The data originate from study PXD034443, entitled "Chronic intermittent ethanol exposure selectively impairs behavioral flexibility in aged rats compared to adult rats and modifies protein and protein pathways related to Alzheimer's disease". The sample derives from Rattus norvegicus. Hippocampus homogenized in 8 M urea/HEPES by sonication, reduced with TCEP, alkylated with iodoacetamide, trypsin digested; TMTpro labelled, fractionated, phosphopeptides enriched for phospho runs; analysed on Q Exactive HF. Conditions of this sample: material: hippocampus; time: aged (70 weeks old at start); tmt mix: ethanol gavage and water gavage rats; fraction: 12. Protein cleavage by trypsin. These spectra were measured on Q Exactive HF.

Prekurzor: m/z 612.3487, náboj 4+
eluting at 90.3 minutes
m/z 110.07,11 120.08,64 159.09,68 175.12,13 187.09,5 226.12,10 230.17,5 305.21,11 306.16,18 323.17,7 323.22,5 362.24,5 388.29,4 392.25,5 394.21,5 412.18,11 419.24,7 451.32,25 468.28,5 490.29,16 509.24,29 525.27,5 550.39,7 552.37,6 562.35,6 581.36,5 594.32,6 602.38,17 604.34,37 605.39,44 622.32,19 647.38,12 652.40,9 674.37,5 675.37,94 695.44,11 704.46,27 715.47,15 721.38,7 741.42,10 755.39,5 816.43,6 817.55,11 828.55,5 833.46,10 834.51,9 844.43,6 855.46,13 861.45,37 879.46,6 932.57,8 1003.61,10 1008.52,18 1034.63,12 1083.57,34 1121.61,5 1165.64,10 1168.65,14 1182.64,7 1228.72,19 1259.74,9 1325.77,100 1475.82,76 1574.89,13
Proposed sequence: [TMTpro]-GQNAWFLPPQADIVAT[Dehydrated]K[TMTpro]
Probability correct: 60%
Runners-up: none of these, 40%
Measured neutral mass: 2445.366 Da
Peaks accounted for:
1325.77  y10
675.37  b4
159.09  imm. W
120.08  imm. F
605.39  y3
604.34  b3
861.45  b5
509.24  internal PPQAD
704.46  y4
451.32  y1
1228.72  y9
622.32  internal PPQADI
1008.52  b6
490.29  b2
647.38  a4
412.18  internal PQAD
305.21  tag ion
817.55  y5
1003.61  y7
833.46  a5
226.12  internal PQ
932.57  y6
323.17  internal PPQ
844.43  b5-NH3
362.24  b1
1121.61  b7
525.27  internal PQADI
394.21  internal PPQA